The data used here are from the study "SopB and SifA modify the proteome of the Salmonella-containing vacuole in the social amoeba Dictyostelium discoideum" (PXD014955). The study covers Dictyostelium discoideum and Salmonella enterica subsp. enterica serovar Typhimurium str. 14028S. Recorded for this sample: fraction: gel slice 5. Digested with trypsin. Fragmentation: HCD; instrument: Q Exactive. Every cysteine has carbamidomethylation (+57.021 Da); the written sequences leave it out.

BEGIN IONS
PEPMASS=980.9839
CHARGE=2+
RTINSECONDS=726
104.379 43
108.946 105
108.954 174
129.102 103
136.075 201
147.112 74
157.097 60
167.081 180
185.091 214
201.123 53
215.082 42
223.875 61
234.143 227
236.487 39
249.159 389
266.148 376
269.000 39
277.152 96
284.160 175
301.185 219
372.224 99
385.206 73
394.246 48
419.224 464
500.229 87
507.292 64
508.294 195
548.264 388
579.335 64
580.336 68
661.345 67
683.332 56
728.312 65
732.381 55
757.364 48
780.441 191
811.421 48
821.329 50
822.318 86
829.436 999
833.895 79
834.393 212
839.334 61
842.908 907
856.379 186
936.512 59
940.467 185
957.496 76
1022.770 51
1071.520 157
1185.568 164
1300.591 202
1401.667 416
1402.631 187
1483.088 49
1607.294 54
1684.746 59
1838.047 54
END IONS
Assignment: YLPSVTDNNQPALEGQSK
Estimated probability: 0.99
Mods: none
Formula: C84H133N23O31
Calculated mass: 1959.9538 Da
Precursor mass error: -0.3 ppm
Protein: Protein SCAR (scrA, Q54NF8)
Location: 7-24
Organism: Dictyostelium discoideum
Precursor neutral mass: 1959.953 Da
Matched peaks: 129.102 [y1-H2O], 136.075 [imm. Y], 147.112 [y1], 157.097 [PS-CO internal], 167.081 [PS-H2O internal], 185.091 [PS internal], 201.123 [VT internal], 234.143 [y2], 249.159 [a2], 266.148 [PSV-H2O internal], 277.152 [b2], 284.160 [PSV internal], 385.206 [PSVT internal], 419.224 [y4], 500.229 [PSVTD internal], 548.264 [y5], 661.345 [b6], 732.381 [y7], 811.421 [y8-H2O], 829.436 [y8], 833.895 [y16-H2O++], 834.393 [y16-NH3++], 842.908 [y16++], 940.467 [y9-NH3], 957.496 [y9], 1071.520 [y10], 1185.568 [y11], 1300.591 [y12], 1401.667 [y13]